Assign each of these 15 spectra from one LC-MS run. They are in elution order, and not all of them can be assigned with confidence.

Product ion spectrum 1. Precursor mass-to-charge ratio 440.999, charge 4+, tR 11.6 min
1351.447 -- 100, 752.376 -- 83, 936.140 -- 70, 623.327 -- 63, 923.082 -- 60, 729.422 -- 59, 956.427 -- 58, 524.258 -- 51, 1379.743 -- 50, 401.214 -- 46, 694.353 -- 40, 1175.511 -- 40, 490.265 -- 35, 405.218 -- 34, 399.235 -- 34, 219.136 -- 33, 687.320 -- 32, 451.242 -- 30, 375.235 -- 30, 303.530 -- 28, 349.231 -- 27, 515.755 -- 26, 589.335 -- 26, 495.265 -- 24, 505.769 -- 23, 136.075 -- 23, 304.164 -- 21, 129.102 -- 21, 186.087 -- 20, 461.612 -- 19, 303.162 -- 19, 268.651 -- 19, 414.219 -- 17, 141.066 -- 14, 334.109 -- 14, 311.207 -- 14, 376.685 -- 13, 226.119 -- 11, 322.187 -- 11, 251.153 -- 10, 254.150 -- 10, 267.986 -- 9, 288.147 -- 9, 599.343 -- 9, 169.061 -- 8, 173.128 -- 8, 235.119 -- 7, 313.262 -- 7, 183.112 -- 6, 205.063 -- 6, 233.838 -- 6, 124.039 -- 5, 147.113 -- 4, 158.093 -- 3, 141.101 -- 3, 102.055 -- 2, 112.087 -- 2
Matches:
* RIEHSAPGAITVKPER (0.90)
PTMs: none | Monoisotopic mass: 1759.9693 Da | Cleavages seen: 7 of 15
Ion assignments:
m/z 102.055: immonium E
m/z 112.087: immonium R-NH3
m/z 158.093: y1-NH3
m/z 226.119: int APG
m/z 268.651: b4++
m/z 303.162: b5-H2O++
m/z 304.164: y2
m/z 399.235: b3
m/z 401.214: y3
m/z 451.242: b9-H2O++
m/z 623.327: b5
m/z 694.353: b6
m/z 729.422: y6

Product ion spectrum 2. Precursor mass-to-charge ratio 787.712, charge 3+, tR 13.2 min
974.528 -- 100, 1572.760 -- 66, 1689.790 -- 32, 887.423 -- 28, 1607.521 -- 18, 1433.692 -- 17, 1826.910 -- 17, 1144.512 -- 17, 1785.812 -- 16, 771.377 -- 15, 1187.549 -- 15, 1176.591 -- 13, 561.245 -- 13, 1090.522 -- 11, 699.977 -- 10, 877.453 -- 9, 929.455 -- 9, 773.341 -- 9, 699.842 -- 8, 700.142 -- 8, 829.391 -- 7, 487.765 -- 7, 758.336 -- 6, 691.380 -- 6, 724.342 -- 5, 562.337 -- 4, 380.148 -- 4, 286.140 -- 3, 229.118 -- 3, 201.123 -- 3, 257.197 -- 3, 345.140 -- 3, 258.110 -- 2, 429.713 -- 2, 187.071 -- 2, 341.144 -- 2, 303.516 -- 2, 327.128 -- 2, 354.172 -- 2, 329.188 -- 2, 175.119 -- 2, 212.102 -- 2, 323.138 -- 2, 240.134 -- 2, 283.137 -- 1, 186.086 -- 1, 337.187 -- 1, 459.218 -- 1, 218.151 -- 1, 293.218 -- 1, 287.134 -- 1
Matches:
* VEGATDVGGAAGEASDPSVETTGRK (0.90)
PTMs: none | Monoisotopic mass: 2360.1092 Da | Cleavages seen: 8 of 24
Ion assignments:
m/z 186.086: int GGA
m/z 201.123: a2
m/z 229.118: b2
m/z 258.110: int EGA
m/z 286.140: b3
m/z 337.187: y6-H2O++
m/z 345.140: int GATD
m/z 487.765: y9++
m/z 562.337: y5
m/z 691.380: y6
m/z 974.528: y9
m/z 1176.591: y11
m/z 1433.692: y14
m/z 1689.790: y18

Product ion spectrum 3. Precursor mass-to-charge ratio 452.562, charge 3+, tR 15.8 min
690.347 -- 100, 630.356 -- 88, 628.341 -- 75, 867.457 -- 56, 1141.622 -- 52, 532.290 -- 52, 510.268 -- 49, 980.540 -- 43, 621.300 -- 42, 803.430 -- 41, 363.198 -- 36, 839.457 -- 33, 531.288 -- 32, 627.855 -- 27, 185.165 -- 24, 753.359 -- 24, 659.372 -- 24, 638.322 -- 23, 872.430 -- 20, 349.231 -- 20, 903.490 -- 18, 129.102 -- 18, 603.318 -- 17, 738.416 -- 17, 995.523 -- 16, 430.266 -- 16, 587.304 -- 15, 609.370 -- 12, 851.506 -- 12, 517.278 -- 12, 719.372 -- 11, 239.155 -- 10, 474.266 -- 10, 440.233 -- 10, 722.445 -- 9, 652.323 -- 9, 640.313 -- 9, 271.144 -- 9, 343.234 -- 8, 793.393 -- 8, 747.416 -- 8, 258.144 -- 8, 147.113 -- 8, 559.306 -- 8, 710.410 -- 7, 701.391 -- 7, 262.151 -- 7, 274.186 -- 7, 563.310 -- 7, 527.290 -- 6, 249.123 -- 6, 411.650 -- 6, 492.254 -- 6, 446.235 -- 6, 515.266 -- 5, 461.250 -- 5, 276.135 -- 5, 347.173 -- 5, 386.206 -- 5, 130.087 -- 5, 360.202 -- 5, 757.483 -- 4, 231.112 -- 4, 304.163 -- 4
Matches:
* GKGFAAADQFTSR (0.99)
PTMs: none | Monoisotopic mass: 1354.6630 Da | Cleavages seen: 7 of 12
Ion assignments:
m/z 262.151: y2
m/z 276.135: int GFA
m/z 347.173: int GFAA
m/z 363.198: y3
m/z 461.250: b5
m/z 492.254: y4-H2O
m/z 510.268: y4
m/z 515.266: b6-NH3
m/z 532.290: b6
m/z 603.318: b7
m/z 621.300: y5-NH3
m/z 638.322: y5
m/z 753.359: y6

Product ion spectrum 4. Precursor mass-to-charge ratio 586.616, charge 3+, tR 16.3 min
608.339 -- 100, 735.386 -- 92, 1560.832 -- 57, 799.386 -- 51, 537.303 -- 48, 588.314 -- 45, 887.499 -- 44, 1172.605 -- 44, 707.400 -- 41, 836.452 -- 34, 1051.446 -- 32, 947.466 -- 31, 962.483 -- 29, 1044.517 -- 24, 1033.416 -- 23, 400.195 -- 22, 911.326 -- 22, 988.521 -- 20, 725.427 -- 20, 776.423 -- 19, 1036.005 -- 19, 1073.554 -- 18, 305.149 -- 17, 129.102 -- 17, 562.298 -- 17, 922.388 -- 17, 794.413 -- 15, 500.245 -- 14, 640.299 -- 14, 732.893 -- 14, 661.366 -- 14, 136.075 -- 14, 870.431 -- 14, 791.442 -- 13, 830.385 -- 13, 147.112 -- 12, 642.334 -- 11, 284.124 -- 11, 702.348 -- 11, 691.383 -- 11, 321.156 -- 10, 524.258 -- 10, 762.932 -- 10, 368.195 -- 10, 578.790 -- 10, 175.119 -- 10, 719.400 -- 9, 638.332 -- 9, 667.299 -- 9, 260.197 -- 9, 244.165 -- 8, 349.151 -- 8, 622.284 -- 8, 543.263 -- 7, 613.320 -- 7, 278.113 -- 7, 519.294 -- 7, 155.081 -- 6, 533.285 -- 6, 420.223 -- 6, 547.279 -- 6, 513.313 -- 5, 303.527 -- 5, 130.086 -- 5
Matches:
* NKAGEYDGSEVAGGYIK (0.90)
PTMs: none | Monoisotopic mass: 1756.8268 Da | Cleavages seen: 7 of 16
Ion assignments:
m/z 129.102: y1-H2O
m/z 130.086: y1-NH3
m/z 136.075: immonium Y
m/z 147.112: y1
m/z 260.197: y2
m/z 278.113: int GGY
m/z 349.151: int AGGY
m/z 500.245: b5
m/z 537.303: y5
m/z 608.339: y6
m/z 707.400: y7
m/z 836.452: y8
m/z 922.388: b9
m/z 962.483: y10-H2O
m/z 1033.416: b10-H2O
Likely interfering peptide: AGPGDNVGMNIK, charge 2, m/z 586.79; its peaks: y5 562.298, y6 661.366, y9 947.466, y10 1044.517

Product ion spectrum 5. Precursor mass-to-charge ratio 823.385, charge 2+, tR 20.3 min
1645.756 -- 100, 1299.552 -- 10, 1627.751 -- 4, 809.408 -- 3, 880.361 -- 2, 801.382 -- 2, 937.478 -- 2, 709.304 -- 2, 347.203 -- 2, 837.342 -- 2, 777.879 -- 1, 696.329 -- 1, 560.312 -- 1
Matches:
* (-17.03)-QAIRDELQSC(+57.02)DATR (0.90)
PTMs: cyclisation to pyroglutamate on the N-terminus and carbamidomethylation on C10 | Monoisotopic mass: 1644.7526 Da | Cleavages seen: 4 of 13
Ion assignments:
m/z 347.203: y3
m/z 696.329: b6
m/z 709.304: y6
m/z 809.408: b7
m/z 837.342: y7
m/z 937.478: b8
m/z 1299.552: b11
m/z 1645.756: precursor

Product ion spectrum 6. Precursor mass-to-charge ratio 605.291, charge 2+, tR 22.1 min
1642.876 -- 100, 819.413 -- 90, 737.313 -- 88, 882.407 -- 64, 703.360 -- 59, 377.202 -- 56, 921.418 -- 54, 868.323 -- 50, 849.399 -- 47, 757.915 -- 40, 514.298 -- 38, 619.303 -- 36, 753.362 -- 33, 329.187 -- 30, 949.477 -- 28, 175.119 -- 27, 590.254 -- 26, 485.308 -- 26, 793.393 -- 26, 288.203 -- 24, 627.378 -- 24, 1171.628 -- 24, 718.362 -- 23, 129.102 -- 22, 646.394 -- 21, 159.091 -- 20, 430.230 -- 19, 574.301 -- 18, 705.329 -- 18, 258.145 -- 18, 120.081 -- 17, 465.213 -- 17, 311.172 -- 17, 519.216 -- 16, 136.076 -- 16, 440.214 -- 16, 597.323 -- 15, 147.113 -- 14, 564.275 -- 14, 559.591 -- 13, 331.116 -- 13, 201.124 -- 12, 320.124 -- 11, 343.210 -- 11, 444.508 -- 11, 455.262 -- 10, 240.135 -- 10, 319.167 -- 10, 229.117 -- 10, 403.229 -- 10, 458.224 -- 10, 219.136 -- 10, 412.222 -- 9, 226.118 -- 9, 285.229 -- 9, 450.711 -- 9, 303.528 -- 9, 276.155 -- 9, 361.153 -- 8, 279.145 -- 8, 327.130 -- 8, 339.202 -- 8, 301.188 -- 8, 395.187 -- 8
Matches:
* FDGATVTDDIR (0.99)
PTMs: none | Monoisotopic mass: 1208.5673 Da | Cleavages seen: 6 of 10
Ion assignments:
m/z 120.081: immonium F
m/z 175.119: y1
m/z 288.203: y2
m/z 320.124: b3
m/z 403.229: y3
m/z 619.303: y5
m/z 819.413: y7

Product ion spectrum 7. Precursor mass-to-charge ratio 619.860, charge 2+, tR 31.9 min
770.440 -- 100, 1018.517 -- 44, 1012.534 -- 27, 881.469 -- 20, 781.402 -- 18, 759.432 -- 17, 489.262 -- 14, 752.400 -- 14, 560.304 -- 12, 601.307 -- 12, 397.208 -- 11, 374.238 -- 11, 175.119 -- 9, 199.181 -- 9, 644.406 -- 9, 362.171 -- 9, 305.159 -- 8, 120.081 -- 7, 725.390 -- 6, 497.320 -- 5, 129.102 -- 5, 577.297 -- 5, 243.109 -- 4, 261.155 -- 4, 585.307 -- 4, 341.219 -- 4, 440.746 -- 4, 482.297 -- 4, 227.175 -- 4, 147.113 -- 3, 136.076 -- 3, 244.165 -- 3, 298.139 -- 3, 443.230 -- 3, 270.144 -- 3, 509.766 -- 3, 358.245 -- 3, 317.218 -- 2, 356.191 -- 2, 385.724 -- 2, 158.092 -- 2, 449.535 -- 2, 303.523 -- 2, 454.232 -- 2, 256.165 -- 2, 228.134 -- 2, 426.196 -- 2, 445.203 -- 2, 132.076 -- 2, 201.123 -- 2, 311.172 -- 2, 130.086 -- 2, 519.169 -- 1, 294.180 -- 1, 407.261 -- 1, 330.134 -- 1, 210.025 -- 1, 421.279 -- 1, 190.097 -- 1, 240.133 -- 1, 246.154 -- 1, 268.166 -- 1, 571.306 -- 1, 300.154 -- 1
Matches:
* ILNQPLADIGGK (0.99)
PTMs: none | Monoisotopic mass: 1237.7030 Da | Cleavages seen: 8 of 11
Ion assignments:
m/z 129.102: y1-H2O
m/z 130.086: y1-NH3
m/z 147.113: y1
m/z 199.181: a2
m/z 227.175: b2
m/z 228.134: int LN
m/z 243.109: int NQ
m/z 261.155: y3
m/z 300.154: int LAD
m/z 341.219: b3
m/z 356.191: int LNQ
m/z 374.238: y4
m/z 385.724: y8++
m/z 397.208: int PLAD
m/z 440.746: y9-H2O++
m/z 489.262: y5
m/z 560.304: y6
m/z 770.440: y8
m/z 881.469: y9-NH3
m/z 1012.534: y10

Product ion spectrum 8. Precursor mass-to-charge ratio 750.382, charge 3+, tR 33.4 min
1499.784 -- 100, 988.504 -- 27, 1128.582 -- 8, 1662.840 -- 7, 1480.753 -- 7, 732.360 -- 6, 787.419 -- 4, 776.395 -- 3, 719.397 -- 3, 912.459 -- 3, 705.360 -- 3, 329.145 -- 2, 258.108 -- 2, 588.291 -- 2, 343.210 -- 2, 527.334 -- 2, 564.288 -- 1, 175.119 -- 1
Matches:
* AADAVAAQAAGGLGHPGDSGLSSLR (0.90)
PTMs: none | Monoisotopic mass: 2248.1196 Da | Cleavages seen: 8 of 24
Ion assignments:
m/z 175.119: y1
m/z 258.108: b3
m/z 329.145: b4
m/z 705.360: y15++
m/z 719.397: y7
m/z 732.360: y16-NH3++
m/z 776.395: y17++
m/z 988.504: y10
m/z 1480.753: y16

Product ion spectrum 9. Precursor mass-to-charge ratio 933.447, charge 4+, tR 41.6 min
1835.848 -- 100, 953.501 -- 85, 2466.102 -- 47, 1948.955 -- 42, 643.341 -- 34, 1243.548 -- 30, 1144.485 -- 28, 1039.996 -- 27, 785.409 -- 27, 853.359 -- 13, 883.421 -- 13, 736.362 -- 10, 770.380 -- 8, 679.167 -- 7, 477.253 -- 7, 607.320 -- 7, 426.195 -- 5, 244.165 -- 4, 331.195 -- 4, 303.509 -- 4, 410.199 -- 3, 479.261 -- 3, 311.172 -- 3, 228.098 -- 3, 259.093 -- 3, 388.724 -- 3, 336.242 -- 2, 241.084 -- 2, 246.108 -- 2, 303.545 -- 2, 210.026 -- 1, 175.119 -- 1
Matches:
* ISM(+15.99)NLHGLTHVEQC(+57.02)QAIEEEELAEPAAAPAAADAK (0.60)
* something unlisted (0.40)
Ion assignments:
m/z 241.084: int EE-H2O
m/z 259.093: int EE
m/z 311.172: int PAAA
m/z 426.195: int PAAAD
m/z 477.253: y11++
m/z 479.261: int PAAAPA
m/z 643.341: y7
m/z 785.409: y9
m/z 883.421: y18-NH3++
m/z 953.501: y11
m/z 1835.848: b16
m/z 1948.955: b17

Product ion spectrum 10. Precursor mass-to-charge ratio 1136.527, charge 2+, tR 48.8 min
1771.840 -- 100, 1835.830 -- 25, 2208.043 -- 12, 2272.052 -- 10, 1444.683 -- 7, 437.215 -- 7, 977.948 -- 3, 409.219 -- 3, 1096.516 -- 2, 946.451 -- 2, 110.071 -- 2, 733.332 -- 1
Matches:
* DALHPTEFC(+57.02)QNLLEQM(+15.99)GPR (0.60)
* something unlisted (0.40)
Ion assignments:
m/z 110.071: immonium H
m/z 409.219: a4
m/z 437.215: b4
m/z 733.332: y6
m/z 977.948: y16-H2O++
m/z 1771.840: y15-CH4SO
m/z 1835.830: y15
m/z 2272.052: precursor

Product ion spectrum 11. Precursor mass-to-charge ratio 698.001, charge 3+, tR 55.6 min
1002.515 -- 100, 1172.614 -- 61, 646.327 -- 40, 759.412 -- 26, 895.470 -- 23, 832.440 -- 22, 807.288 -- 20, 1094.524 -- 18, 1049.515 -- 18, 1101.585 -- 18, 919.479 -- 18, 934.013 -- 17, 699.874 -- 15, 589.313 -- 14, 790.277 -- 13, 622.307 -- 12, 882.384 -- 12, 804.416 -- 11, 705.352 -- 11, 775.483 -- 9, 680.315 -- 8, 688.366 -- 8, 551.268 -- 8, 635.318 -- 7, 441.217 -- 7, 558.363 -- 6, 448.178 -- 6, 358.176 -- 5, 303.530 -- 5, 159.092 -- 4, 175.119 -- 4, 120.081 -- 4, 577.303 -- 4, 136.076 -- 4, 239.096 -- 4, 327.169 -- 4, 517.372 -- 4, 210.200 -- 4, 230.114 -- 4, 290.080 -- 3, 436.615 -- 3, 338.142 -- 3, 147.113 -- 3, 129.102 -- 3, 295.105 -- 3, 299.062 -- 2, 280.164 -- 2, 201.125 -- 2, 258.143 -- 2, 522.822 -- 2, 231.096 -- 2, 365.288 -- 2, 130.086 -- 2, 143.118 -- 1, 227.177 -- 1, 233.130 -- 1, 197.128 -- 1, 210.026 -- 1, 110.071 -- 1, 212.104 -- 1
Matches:
* TGAM(+15.99)NSGDGIAVGWLGHASFK (0.90)
PTMs: oxidation on M4 | Monoisotopic mass: 2090.9844 Da | Cleavages seen: 9 of 20
Ion assignments:
m/z 110.071: immonium H
m/z 120.081: immonium F
m/z 129.102: y1-H2O
m/z 130.086: y1-NH3
m/z 147.113: y1
m/z 159.092: immonium W
m/z 212.104: b3-H2O
m/z 230.114: b3
m/z 589.313: y5
m/z 646.327: y6
m/z 759.412: y7
m/z 790.277: b9-NH3
m/z 807.288: b9
m/z 1002.515: y9
m/z 1101.585: y10
m/z 1172.614: y11

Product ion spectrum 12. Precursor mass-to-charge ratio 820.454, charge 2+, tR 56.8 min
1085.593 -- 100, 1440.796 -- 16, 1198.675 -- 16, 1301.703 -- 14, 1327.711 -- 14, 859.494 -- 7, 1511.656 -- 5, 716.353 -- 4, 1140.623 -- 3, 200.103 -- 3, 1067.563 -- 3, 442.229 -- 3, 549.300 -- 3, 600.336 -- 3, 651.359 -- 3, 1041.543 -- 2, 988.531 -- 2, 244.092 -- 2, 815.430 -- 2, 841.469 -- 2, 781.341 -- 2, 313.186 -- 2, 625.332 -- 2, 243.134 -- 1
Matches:
* AQIELPEASTQALLR (0.90)
PTMs: none | Monoisotopic mass: 1638.8941 Da | Cleavages seen: 6 of 14
Ion assignments:
m/z 200.103: b2
m/z 243.134: int IE
m/z 313.186: b3
m/z 442.229: b4
m/z 859.494: y8
m/z 988.531: y9
m/z 1085.593: y10
m/z 1198.675: y11
m/z 1327.711: y12
m/z 1440.796: y13

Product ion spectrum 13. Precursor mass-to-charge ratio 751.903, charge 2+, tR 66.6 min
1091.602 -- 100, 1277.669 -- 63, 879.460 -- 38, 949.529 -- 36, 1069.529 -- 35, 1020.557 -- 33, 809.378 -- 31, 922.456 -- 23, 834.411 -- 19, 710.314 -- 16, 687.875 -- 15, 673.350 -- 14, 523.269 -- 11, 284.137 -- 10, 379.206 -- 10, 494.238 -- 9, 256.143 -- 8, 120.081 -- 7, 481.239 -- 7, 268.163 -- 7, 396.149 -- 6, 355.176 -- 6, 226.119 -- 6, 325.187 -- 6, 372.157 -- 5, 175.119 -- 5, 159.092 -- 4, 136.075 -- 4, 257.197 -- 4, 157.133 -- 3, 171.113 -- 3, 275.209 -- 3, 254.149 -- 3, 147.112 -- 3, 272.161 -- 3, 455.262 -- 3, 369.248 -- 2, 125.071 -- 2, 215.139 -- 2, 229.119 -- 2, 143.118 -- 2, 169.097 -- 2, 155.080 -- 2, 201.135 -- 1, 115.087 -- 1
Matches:
* GAPWAAAFLEDVKK (0.99)
PTMs: none | Monoisotopic mass: 1501.7929 Da | Cleavages seen: 7 of 13
Ion assignments:
m/z 120.081: immonium F
m/z 147.112: y1
m/z 159.092: immonium W
m/z 169.097: int AP
m/z 226.119: b3
m/z 256.143: int PW-CO
m/z 257.197: y2-H2O
m/z 275.209: y2
m/z 284.137: int PW
m/z 355.176: int APW
m/z 687.875: y12++
m/z 949.529: y8
m/z 1020.557: y9
m/z 1091.602: y10
m/z 1277.669: y11
Likely interfering peptide: ALTM(+15.99)FLVTDDGFR, charge 2, m/z 751.37; its peaks: y1 175.119, y3 379.206, y7 809.378, y8 922.456, y9 1069.529

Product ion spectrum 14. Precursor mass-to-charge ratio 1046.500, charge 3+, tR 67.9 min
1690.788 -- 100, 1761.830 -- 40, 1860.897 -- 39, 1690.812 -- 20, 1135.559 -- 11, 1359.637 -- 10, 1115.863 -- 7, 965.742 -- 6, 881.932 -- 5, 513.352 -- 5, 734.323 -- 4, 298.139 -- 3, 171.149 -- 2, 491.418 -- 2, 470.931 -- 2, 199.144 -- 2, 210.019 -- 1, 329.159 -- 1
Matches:
* VVETDPAEYC(+57.02)IVAPDTEIFC(+57.02)EGEPIKR (0.60)
* something unlisted (0.40)
Ion assignments:
m/z 171.149: a2
m/z 199.144: b2
m/z 298.139: int PAE
m/z 513.352: y4
m/z 1135.559: y9
m/z 1690.812: y14
m/z 1761.830: y15
m/z 1860.897: y16

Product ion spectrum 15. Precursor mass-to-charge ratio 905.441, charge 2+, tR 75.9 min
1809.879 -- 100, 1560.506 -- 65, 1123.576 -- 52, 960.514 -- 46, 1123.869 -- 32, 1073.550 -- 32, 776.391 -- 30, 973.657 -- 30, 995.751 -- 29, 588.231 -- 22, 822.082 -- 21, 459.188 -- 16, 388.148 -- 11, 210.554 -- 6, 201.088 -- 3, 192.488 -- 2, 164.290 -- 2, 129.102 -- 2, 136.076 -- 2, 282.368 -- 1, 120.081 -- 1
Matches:
* (-17.03)-QFEAEVYALTKEEGGR (0.90)
PTMs: cyclisation to pyroglutamate on the N-terminus | Monoisotopic mass: 1808.8581 Da | Cleavages seen: 6 of 15
Ion assignments:
m/z 120.081: immonium F
m/z 136.076: immonium Y
m/z 388.148: b3
m/z 459.188: b4
m/z 588.231: b5
m/z 776.391: y7
m/z 960.514: y9
m/z 1123.576: y10
m/z 1809.879: precursor

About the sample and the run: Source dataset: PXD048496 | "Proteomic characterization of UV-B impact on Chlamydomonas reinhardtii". Origin (species): Chlamydomonas reinhardtii. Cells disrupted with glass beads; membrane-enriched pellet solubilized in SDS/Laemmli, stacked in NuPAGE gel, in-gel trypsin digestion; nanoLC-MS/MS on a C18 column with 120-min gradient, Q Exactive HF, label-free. The sample was digested using trypsin. Spectrometer: Q Exactive HF.